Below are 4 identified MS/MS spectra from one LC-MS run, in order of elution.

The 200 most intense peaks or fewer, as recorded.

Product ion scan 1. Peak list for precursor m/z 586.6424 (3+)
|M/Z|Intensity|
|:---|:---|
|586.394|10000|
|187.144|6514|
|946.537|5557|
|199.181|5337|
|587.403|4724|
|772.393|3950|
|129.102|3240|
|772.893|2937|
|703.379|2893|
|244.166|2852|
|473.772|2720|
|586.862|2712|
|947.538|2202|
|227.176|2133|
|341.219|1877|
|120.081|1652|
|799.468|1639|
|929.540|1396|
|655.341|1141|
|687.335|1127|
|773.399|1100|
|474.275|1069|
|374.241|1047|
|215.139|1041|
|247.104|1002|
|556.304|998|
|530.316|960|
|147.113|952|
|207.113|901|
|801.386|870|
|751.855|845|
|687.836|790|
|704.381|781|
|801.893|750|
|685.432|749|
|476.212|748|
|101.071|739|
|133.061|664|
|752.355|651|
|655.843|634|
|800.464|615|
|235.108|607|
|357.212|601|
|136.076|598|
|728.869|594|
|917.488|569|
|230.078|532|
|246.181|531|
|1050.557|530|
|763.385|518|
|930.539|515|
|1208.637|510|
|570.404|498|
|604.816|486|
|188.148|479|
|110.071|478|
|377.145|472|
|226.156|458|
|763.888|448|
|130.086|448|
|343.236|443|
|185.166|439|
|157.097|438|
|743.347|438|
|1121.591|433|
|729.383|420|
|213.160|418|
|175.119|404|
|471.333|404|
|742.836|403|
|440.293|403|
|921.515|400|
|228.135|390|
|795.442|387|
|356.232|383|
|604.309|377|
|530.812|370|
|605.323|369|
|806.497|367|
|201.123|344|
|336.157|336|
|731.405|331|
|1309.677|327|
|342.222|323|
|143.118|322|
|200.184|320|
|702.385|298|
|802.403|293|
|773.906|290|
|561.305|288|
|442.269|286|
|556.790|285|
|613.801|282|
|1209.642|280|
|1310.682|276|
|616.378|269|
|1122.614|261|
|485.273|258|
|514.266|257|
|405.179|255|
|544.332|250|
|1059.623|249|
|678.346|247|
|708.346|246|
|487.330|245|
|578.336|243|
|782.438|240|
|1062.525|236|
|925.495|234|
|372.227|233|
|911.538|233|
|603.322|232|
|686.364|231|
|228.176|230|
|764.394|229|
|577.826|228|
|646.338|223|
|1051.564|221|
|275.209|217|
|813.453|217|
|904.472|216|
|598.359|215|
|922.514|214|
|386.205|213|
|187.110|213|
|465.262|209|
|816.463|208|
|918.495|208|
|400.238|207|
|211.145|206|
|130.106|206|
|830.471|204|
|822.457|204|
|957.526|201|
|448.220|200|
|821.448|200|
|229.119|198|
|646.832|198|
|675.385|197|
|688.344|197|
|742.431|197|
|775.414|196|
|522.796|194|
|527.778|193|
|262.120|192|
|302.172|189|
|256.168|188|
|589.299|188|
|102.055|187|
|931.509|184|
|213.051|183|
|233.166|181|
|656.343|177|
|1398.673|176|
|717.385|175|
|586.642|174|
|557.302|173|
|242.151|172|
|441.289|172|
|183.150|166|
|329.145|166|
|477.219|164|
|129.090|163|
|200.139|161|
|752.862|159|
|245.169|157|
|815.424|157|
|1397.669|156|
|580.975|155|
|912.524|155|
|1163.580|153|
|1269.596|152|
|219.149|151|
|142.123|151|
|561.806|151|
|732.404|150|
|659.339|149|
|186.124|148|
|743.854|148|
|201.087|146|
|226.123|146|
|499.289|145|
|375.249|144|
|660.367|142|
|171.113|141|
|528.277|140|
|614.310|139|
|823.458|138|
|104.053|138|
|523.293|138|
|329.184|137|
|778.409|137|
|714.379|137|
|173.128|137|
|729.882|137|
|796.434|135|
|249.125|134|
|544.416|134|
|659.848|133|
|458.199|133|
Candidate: GSDTHSLIFNDVKVPK via the M+1 peak
Reliability: probable, 90%
Next best: n/a
Modified residues: none
Theoretical neutral mass: 1755.9155 Da
Backbone bonds with an ion: 9 of 15
What each peak is: 110.071: Imm-H | 120.081: Imm-F | 129.102: y1-H2O | 130.086: y1-NH3 | 130.106: y1-H2O 13C | 147.113: y1 | 226.156: y2-H2O | 244.166: y2 | 245.169: y2 13C | 329.145: int(NDV) | 343.236: y3 | 377.145: int(FND) | 400.238: y7++ | 442.269: int(DVKV) | 465.262: y8-NH3++ | 471.333: y4 | 473.772: y8++ | 474.275: y8++ 13C | 476.212: int(FNDV) | 477.219: int(FNDV) 13C | 530.316: y9++ | 570.404: y5 | 578.336: y10-NH3++ | 685.432: y6 | 782.438: y7-NH3 | 799.468: y7 | 946.537: y8 | 947.538: y8 13C | 1059.623: y9 | 1269.596: b12-NH3 | 1397.669: b13-NH3 | 1398.673: b13-NH3 13C

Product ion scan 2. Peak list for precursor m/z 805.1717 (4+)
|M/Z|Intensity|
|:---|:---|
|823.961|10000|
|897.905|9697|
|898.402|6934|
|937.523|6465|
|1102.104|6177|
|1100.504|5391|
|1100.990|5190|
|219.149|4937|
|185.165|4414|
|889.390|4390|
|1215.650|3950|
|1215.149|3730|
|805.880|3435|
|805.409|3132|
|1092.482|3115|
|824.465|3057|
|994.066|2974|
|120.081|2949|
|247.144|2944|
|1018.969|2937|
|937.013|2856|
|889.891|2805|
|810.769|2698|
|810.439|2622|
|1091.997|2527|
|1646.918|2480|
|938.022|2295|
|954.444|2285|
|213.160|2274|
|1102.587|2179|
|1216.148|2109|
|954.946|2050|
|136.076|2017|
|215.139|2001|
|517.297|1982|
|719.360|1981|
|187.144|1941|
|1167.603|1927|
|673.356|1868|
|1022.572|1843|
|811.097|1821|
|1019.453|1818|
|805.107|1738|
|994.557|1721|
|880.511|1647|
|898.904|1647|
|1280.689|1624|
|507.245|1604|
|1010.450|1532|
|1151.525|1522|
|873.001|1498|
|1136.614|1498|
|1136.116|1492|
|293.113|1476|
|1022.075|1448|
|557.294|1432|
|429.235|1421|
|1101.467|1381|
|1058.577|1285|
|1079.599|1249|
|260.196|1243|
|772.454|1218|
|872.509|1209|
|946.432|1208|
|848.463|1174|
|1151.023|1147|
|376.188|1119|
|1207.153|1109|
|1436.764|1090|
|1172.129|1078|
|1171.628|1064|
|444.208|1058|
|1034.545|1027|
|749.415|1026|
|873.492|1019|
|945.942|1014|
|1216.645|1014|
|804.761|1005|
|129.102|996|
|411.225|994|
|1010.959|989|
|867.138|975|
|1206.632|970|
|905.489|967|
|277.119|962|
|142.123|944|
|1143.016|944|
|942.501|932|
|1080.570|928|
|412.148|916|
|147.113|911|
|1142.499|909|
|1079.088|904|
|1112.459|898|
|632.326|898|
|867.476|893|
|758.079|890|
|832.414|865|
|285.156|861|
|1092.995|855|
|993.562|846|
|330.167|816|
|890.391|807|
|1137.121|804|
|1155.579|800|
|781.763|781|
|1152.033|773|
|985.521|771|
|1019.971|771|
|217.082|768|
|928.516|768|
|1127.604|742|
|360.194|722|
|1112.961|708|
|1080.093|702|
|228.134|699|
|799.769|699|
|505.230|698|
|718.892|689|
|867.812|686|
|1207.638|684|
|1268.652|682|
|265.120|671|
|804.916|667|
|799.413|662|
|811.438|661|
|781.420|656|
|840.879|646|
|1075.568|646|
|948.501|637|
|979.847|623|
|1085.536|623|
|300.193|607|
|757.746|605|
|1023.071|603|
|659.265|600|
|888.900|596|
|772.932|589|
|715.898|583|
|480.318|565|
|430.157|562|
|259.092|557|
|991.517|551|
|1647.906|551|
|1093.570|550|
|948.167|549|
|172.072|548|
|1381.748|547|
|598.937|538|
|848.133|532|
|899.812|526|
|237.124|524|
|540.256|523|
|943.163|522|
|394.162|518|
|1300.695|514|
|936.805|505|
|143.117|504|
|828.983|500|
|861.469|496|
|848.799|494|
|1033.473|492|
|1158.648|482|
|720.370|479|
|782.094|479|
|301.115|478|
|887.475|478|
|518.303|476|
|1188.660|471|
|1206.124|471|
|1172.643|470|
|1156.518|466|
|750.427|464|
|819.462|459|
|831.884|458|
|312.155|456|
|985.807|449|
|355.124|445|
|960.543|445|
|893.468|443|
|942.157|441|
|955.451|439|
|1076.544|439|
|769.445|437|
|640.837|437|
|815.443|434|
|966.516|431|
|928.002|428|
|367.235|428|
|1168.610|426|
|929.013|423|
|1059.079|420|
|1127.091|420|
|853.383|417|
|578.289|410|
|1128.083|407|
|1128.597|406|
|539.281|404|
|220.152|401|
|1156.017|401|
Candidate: VFEENGISANNGLESLLNKLDKISN(+0.98)GAEIK
Reliability: confident, 98%
Next best: n/a
Modified residues: deamidation on N25
Theoretical neutral mass: 3216.6514 Da
Precursor error: +2.0 ppm
Backbone bonds with an ion: 23 of 29
What each peak is: 120.081: Imm-F | 129.102: y1-H2O | 147.113: y1 | 219.149: a2 | 220.152: a2 13C | 247.144: b2 | 260.196: y2 | 285.156: int(NGI) | 301.115: int(ENG) | 312.155: int(LES-H2O) | 330.167: int(LES) | 376.188: b3 | 430.157: int(EENG) | 505.230: b4 | 517.297: y5 | 518.303: y5 13C | 632.326: y6 | 659.265: b6-NH3 | 715.898: y13++ | 719.360: y7 | 757.746: y21+++ | 758.079: y21+++ 13C | 781.420: y22+++ | 810.439: y23+++ | 810.769: y23+++ 13C | 811.097: y23+++ 13C2 | 811.438: y23+++ 13C3 | 828.983: y15++ | 848.133: y24+++ | 848.463: y24+++ 13C | 848.799: y24+++ 13C2 | 867.138: y25+++ | 867.476: y25+++ 13C | 867.812: y25+++ 13C2 | 872.509: y16++ | 928.002: y17-H2O++ | 928.516: y17-NH3++ | 929.013: y17-NH3++ 13C | 937.013: y17++ | 948.167: y27+++ | 948.501: y27+++ 13C | 960.543: y9 | 993.562: y18++ | 1022.075: y19++ | 1022.572: y19++ 13C | 1023.071: y19++ 13C2 | 1075.568: y10 | 1079.088: y20++ | 1079.599: y20++ 13C | 1080.093: y20++ 13C2 | 1127.091: y21-H2O++ | 1127.604: y21-NH3++ | 1136.116: y21++ | 1136.614: y21++ 13C | 1137.121: y21++ 13C2 | 1171.628: y22++ | 1172.129: y22++ 13C | 1188.660: y11 | 1206.632: y23-NH3++ | 1215.149: y23++ | 1215.650: y23++ 13C | 1216.148: y23++ 13C2 | 1216.645: y23++ 13C3

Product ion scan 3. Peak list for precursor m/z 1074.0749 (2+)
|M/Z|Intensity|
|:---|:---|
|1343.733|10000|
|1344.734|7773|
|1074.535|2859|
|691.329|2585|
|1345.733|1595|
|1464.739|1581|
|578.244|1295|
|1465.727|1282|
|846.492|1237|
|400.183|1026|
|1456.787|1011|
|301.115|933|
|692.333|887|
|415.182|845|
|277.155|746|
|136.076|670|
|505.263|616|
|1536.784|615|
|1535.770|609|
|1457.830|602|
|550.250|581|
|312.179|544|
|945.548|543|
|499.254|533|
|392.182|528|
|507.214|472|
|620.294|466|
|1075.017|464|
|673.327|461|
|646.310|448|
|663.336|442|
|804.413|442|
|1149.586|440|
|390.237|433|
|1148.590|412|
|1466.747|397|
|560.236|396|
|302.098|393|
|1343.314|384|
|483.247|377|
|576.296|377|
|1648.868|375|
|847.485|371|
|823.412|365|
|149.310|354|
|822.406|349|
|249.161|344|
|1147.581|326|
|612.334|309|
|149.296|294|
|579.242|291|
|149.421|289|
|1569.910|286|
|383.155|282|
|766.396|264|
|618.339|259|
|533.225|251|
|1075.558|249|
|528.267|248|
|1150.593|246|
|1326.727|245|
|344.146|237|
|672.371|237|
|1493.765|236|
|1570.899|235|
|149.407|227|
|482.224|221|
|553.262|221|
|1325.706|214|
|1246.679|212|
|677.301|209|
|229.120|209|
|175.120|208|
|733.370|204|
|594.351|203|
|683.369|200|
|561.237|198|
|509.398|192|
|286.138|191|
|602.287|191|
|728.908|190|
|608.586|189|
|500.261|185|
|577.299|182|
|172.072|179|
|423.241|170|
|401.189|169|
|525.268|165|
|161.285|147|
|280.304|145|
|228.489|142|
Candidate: ADDLYLIPTAEVPVTNIFR
Reliability: confident, 99%
Next best: n/a
Modified residues: none
Theoretical neutral mass: 2146.1310 Da
Precursor error: +2.0 ppm
Backbone bonds with an ion: 9 of 18
What each peak is: 136.076: Imm-Y | 175.120: y1 | 229.120: int(DL) | 249.161: int(LY-CO) | 277.155: int(LY) | 302.098: b3 | 344.146: int(DDL) | 390.237: int(LYL) | 392.182: int(DLY) | 415.182: b4 | 505.263: int(DLYL) | 550.250: a5 | 560.236: b5-H2O | 561.237: b5-H2O 13C | 578.244: b5 | 579.242: b5 13C | 663.336: a6 | 672.371: y12++ | 673.327: b6-H2O | 691.329: b6 | 692.333: b6 13C | 728.908: y13++ | 804.413: b7 | 846.492: y7 | 945.548: y8 | 1246.679: y11 | 1325.706: y12-H2O | 1326.727: y12-NH3 | 1343.733: y12 | 1344.734: y12 13C | 1345.733: y12 13C2 | 1569.910: y14

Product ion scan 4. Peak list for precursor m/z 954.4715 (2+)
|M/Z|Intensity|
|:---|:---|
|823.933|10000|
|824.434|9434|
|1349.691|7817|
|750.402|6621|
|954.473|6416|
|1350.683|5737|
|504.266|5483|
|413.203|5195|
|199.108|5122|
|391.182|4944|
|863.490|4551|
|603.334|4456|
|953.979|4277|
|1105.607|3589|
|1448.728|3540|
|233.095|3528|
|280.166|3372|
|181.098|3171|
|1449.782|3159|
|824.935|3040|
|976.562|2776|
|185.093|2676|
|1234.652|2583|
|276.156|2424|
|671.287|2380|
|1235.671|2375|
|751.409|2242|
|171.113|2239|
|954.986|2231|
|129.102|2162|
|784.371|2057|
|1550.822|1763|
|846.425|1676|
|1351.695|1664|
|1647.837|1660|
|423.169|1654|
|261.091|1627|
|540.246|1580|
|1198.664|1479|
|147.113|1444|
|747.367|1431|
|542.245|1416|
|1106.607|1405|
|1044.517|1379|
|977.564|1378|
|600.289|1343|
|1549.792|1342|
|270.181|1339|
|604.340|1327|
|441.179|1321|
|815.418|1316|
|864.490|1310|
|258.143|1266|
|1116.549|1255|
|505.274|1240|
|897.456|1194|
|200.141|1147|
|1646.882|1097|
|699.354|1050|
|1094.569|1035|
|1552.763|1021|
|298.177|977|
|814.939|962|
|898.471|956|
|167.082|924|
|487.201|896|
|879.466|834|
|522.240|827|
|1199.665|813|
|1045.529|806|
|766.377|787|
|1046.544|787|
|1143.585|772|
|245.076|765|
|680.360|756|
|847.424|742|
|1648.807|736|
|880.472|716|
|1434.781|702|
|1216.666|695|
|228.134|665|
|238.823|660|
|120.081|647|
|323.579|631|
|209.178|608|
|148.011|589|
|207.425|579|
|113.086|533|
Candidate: EMPTVDEELLFVIDEK via the M+1 peak
Reliability: confident, 99%
Next best: n/a
Modified residues: none
Theoretical neutral mass: 1905.9281 Da
Backbone bonds with an ion: 14 of 15
What each peak is: 120.081: Imm-F | 129.102: y1-H2O | 147.113: y1 | 171.113: int(PT-CO) | 181.098: int(PT-H2O) | 199.108: int(PT) | 233.095: a2 | 245.076: int(DE) | 258.143: y2-H2O | 261.091: b2 | 276.156: y2 | 280.166: int(PTV-H2O) | 298.177: int(PTV) | 391.182: y3 | 413.203: int(PTVD) | 441.179: b4-H2O | 487.201: int(DEEL) | 504.266: y4 | 505.274: y4 13C | 540.246: b5-H2O | 542.245: int(PTVDE) | 603.334: y5 | 604.340: y5 13C | 671.287: int(PTVDEE) | 750.402: y6 | 751.409: y6 13C | 814.939: y14-H2O++ | 815.418: y14-NH3++ | 823.933: y14++ | 824.434: y14++ 13C | 824.935: y14++ 13C2 | 863.490: y7 | 864.490: y7 13C | 976.562: y8 | 977.564: y8 13C | 1105.607: y9 | 1106.607: y9 13C | 1216.666: y10-H2O | 1234.652: y10 | 1349.691: y11 | 1448.728: y12 | 1549.792: y13 | 1646.882: y14

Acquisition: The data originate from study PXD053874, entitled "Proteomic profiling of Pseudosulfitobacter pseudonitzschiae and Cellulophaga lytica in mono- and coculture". The study's record names Cellulophaga lytica and Pseudosulfitobacter pseudonitzschiae. Protease for the digest: trypsin. Note that the data were acquired on Orbitrap Exploris 480 with HCD fragmentation.